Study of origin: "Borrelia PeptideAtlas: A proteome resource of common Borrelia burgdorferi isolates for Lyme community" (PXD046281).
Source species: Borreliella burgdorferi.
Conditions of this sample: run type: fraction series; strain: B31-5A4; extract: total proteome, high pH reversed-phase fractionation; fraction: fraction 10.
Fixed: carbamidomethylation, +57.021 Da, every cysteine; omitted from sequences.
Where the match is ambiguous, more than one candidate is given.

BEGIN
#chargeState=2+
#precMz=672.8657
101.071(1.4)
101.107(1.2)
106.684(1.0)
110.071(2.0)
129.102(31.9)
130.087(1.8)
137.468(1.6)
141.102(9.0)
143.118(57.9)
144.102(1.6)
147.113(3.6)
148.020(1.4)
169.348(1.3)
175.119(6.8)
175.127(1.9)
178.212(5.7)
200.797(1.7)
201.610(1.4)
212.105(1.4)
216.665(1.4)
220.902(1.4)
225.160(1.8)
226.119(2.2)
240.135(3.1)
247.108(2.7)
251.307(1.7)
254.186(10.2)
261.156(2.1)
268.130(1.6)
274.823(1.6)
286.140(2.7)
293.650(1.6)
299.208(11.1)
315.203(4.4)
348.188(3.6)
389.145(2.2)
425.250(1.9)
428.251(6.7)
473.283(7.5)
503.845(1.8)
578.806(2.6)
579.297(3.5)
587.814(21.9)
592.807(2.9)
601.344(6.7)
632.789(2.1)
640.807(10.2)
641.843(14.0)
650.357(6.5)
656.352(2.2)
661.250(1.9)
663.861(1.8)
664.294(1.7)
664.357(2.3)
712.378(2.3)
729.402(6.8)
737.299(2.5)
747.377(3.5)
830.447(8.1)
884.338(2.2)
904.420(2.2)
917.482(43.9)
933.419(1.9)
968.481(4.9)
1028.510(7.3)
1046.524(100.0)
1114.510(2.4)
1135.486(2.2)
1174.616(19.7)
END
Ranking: {"[Acetyl]-KKENLSEVNNK": "fair"}
Peak identities:
ion	m/z
K immonium	101.107
y1-H2O	129.102
y1-NH3	130.087
a1	143.118
y1	147.113
y2	261.156
y5-NH3²⁺	293.650
b2	299.208
b3	428.251
y10-H2O²⁺	578.806
y10-NH3²⁺	579.297
y10²⁺	587.814
prec-H2O²⁺	663.861
prec-NH3²⁺	664.357
y8	917.482
y9-H2O	1028.510
y9	1046.524
y10	1174.616